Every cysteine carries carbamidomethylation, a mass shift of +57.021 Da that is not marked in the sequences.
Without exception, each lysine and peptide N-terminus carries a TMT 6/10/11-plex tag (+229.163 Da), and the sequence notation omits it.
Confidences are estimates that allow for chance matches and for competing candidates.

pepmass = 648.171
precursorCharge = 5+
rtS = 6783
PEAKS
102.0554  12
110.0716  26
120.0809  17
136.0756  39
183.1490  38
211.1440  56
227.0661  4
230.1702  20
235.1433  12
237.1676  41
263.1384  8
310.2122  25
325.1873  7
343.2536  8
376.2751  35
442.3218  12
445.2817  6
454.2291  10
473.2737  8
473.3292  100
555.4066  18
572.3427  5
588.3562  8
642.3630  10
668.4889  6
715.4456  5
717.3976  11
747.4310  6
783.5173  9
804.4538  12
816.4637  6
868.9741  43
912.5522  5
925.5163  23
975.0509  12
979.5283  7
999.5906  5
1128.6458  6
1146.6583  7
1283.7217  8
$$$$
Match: IVLLDESFHPLNELVPLVYVEDPK (99%)
Explained intensity: 98% | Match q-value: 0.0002 | Species: Bos taurus | Observed mass: 3235.819 Da | Residues whose order the peaks leave open: P10-L11, P16-V18
Marked peaks:
y1+	376.2751
y2+	473.3292
y2++	237.1676
y3+	588.3562
y4+	717.3976
y5+	816.4637
y6+	979.5283
b1+	343.2536
b2+	442.3218
b3+	555.4066
b4+	668.4889
b5+	783.5173
b6+	912.5522
b7+	999.5906
b8+	1146.6583
b9+	1283.7217
b9++	642.3630
b11++	747.4310
b12++	804.4538
b13++	868.9741
b14++	925.5163
b15++	975.0509
b8-H2O+	1128.6458
int(PL-CO)	183.1490
int(PL)	211.1440
int(VY-CO)	235.1433
int(VY)	263.1384
int(LVP)	310.2122
int(PLN)	325.1873
int(PLNE)	454.2291
int(PLVY)	473.2737
int(PLVYV)	572.3427
E immonium	102.0554
H immonium	110.0716
F immonium	120.0809
Y immonium	136.0756
cleaved tag	230.1702

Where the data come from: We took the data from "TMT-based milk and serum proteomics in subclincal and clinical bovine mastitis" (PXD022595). The sample under study is from Bos taurus. Sample details: material: serum. The protease used was trypsin. Source instrument: Q Exactive.